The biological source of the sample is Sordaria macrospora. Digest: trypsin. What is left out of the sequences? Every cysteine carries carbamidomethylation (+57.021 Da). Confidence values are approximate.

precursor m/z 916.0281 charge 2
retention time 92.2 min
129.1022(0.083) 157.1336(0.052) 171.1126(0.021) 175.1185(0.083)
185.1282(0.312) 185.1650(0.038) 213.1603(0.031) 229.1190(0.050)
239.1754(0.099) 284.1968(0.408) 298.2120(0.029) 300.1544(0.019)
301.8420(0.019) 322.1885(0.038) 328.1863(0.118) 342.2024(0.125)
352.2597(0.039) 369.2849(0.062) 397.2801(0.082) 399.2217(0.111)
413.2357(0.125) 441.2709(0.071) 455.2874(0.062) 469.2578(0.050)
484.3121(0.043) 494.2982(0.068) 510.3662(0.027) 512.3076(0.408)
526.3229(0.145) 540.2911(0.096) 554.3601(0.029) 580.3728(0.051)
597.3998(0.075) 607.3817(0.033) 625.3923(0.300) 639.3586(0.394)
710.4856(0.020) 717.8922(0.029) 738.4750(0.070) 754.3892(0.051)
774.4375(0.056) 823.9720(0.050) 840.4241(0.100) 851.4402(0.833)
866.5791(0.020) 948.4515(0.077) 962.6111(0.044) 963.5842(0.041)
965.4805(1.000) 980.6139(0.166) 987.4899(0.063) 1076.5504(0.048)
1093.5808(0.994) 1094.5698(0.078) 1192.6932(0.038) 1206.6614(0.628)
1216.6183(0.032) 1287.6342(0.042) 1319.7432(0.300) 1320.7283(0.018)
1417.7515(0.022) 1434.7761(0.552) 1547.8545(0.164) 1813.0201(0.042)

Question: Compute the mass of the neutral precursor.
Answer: The neutral mass is 1830.042 Da, from (m/z − 1.00728) × 2.

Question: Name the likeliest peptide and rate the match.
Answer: LAVIDLLKNPDVAFFR (high)

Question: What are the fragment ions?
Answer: a2 = 157.1336, internal-AV = 171.1126, y1 = 175.1185, b2 = 185.1282, internal-VI-CO = 185.1650, internal-VI = 213.1603, internal-ID = 229.1190, b3 = 284.1968, y2 = 322.1885, internal-VID = 328.1863, internal-IDL = 342.2024, a4 = 369.2849, b4 = 397.2801, internal-AVID = 399.2217, internal-VIDL = 441.2709, internal-IDLL = 455.2874, y3 = 469.2578, a5 = 484.3121, b5-H2O = 494.2982, b5 = 512.3076, y4 = 540.2911, a6 = 597.3998, b6-H2O = 607.3817, b6 = 625.3923, y5 = 639.3586, a7 = 710.4856, y12^2 = 717.8922, b7 = 738.4750, y6 = 754.3892, y13^2 = 774.4375, y14^2 = 823.9720, y7 = 851.4402, b8 = 866.5791, y8-NH3 = 948.4515, b9-H2O = 962.6111, b9-NH3 = 963.5842, y8 = 965.4805, b9 = 980.6139, y9-NH3 = 1076.5504, y9 = 1093.5808, b11 = 1192.6932, y10 = 1206.6614, y11 = 1319.7432, y12-NH3 = 1417.7515, y12 = 1434.7761, y13 = 1547.8545

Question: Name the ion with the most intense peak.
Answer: m/z 965.4805 = y8; the last 8 residues (NPDVAFFR), charge 1+.